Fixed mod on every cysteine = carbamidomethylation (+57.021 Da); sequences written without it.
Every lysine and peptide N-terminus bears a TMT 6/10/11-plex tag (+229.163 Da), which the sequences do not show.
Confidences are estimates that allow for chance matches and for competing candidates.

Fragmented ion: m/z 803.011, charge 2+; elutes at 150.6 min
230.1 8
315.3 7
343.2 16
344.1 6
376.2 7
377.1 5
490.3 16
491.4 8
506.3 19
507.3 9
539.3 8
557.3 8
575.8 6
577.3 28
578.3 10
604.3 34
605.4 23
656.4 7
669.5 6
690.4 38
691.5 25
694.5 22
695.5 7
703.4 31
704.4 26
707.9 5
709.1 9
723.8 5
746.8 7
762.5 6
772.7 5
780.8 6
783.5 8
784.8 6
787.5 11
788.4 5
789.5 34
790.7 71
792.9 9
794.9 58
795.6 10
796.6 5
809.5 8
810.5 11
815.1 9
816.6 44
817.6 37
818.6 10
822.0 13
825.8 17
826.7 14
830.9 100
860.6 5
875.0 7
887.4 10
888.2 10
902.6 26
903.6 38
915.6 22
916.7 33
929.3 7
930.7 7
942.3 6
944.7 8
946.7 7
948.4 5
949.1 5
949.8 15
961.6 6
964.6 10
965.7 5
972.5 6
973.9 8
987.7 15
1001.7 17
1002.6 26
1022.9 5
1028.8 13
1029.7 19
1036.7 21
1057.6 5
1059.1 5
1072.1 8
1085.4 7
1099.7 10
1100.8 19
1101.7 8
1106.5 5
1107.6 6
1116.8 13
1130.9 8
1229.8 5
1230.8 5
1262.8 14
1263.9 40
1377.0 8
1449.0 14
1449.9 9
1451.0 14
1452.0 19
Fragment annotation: a1+ = 315.3; b1+ = 343.2; y1+ = 376.2; y2+ = 490.3; b2+ = 506.3; b3+ = 577.3; b3+ isotope = 578.3; y3+ = 604.3; b4+ = 690.4; y4+ = 703.4; b5+ = 789.5; precursor-NH3++ = 794.9; y5+ = 816.6; b6+ = 902.6; y6+ = 915.6; b7+ = 1001.7; y8+ = 1099.7; b9+ = 1229.8; y9+ = 1262.8
Best candidate: LYALVLVNNK
Chance of being right: 99%
Next best: none
Chemical formula: C70[13C]8H131N15[15N]2O18 | Monoisotopic mass: 1604.0067 Da | Share of listed intensity explained: 29% | Bonds covered: 9 of 9 | Protein: Biglycan (BGN, P21810) | Cleavage: one end was not made by the enzyme

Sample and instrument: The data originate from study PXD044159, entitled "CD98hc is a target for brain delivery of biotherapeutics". The analysed material came from Homo sapiens. The proteins underwent trypsin digestion. Precursors were fragmented using CID; instrument: Orbitrap Fusion. MS2 resolution: low (0.5 m/z tolerance).